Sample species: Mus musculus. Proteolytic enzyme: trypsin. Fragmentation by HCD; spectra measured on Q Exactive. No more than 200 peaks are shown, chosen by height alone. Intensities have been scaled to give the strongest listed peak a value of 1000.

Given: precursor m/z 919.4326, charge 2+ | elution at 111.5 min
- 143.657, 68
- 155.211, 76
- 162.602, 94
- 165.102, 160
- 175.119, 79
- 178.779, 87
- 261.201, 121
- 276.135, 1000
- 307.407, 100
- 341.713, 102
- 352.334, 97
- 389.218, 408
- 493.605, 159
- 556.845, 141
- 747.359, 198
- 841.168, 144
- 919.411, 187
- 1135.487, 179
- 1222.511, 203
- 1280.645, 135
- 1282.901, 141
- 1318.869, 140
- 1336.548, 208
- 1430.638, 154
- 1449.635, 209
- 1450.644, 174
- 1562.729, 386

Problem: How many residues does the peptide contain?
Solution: 15 residues long.

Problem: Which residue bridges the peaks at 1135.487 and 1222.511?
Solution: Between the peaks lies a gap of 87.024, matching serine (S), for which the residue mass is 87.032.

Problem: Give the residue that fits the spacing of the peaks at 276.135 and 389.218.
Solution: Gap: 113.083 | Match: leucine or isoleucine (L/I) | Residue mass: 113.084

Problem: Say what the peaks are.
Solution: 175.119 y1 +R | 747.359 y5 | 1135.487 y9 | 1222.511 y10 +S | 1336.548 y11 +N | 1449.635 y12 +L | 1562.729 y13 +I | 276.135 b2 +FQ | 389.218 b3 +I | 1450.644 y12 M+1

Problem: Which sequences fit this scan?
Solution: {"FQILNSSEGDWWEAR": "99%"}

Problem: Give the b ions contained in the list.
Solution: b2 and b3.